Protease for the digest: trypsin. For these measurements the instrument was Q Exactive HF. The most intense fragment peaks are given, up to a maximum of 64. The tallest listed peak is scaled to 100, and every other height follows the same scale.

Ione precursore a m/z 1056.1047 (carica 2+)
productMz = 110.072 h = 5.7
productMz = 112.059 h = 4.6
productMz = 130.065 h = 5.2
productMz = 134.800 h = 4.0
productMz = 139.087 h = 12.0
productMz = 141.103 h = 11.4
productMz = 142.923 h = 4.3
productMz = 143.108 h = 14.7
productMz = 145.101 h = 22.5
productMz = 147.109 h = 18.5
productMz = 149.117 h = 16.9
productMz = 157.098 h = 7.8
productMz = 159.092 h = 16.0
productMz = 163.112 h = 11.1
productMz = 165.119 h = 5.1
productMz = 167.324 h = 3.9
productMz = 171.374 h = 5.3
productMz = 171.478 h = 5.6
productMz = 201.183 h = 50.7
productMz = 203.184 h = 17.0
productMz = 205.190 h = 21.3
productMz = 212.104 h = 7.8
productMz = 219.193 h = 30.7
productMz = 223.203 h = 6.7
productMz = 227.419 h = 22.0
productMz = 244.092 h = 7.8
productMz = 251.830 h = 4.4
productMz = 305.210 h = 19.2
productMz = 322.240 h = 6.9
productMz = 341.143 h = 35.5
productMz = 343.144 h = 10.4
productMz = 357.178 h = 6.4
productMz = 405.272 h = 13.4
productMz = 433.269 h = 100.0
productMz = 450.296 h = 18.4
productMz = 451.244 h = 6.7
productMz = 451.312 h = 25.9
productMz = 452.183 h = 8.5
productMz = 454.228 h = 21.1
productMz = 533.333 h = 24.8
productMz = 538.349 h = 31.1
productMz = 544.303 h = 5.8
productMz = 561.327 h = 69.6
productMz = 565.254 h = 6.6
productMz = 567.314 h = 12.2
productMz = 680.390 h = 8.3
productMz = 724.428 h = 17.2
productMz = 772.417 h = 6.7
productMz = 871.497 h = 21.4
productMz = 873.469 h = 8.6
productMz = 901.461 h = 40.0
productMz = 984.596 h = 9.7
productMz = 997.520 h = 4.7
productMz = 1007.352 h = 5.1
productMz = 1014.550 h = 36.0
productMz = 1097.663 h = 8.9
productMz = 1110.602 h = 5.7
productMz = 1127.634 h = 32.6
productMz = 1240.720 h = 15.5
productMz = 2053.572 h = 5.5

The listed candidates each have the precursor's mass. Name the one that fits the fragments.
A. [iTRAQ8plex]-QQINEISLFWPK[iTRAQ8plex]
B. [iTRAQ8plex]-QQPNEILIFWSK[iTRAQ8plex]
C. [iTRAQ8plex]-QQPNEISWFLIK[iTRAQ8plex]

The answer is [iTRAQ8plex]-QQPNEILIFWSK[iTRAQ8plex], option B.

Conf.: 99%
Peak identities: y1 = 451.312 | y2 = 538.349 | y3 = 724.428 | y4 = 871.497 | y6 = 1097.663 | b1 = 433.269 | b2 = 561.327 | b4 = 772.417 | b5 = 901.461 | b6 = 1014.550 | b7 = 1127.634 | b8 = 1240.720 | b2-NH3 = 544.303 | b6-NH3 = 997.520 | b7-NH3 = 1110.602 | a1 = 405.272 | a2 = 533.333 | a5 = 873.469 | PN internal = 212.104 | NE internal = 244.092 | PNE internal = 341.143 | NEI internal = 357.178 | PNEI internal = 454.228 | PNEIL internal = 567.314 | immonium W = 159.092 | tag ion = 305.210